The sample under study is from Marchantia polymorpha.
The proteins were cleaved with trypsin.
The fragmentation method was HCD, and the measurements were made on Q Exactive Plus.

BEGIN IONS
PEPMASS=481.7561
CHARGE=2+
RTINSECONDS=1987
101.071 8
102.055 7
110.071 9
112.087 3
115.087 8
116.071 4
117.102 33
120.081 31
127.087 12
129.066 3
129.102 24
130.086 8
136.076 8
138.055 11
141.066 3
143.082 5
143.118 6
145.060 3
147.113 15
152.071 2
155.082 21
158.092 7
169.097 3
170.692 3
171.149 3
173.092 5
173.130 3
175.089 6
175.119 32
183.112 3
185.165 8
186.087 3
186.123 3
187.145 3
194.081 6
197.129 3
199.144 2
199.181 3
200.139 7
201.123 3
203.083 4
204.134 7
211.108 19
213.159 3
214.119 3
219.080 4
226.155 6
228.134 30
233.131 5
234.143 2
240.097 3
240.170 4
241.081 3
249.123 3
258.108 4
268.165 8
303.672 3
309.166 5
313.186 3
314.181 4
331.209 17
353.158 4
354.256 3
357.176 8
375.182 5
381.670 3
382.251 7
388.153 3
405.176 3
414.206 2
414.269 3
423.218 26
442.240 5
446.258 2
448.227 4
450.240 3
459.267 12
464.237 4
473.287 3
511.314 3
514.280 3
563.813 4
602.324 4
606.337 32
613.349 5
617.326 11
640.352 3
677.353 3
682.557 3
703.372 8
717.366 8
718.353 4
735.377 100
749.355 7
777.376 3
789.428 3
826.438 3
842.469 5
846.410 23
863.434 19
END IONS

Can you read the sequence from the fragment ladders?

The precursor at m/z 481.7561, charge 2+, has a neutral mass of 961.498 Da.

y series, reading in from the C-terminus, initial value water plus a proton (19.018):
y1 175.119: +156.101 = R
y ion 331.209: +156.090 = maybe R, or G + V; order not shown
y ion 459.267: +128.058 = Q
y ion 606.337: +147.070 = F
y ion 735.377: +129.040 = E
y ion 863.434: +128.057 = Q
Remainder from the last y ion to MH+: 99.07 = V

b series, read from the N-terminus, beginning at a proton (1.007):
b2 228.134: +227.127 = maybe A + R, or L/I + N, or Q + V; order not shown
b3 357.176: +129.042 = E

Putting the steps together: VQEFQ[156.090]R. This is not a full sequence.

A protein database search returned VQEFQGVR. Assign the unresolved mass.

GV accounts for the 156.090 gap (calc. 156.090).
Peptide mass: 961.498 Da (calculated).

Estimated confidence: firm, 99%
Ions assigned:
- Imm-Q, 101.071
- Imm-E, 102.055
- Imm-R-NH3, 112.087
- Imm-F, 120.081
- y1-NH3, 158.092
- y1, 175.119
- int QG, 186.087
- a2, 200.139
- b2-NH3, 211.108
- b2, 228.134
- int QE-H2O, 240.097
- int QE, 258.108
- y5²⁺, 303.672
- y3-NH3, 314.181
- y3, 331.209
- b3, 357.176
- int QEF, 405.176
- y7-H2O²⁺, 423.218
- y4-NH3, 442.240
- y4, 459.267
- y5, 606.337
- y6-H2O, 717.366
- y6-NH3, 718.353
- y6, 735.377
- y7-NH3, 846.410
- y7, 863.434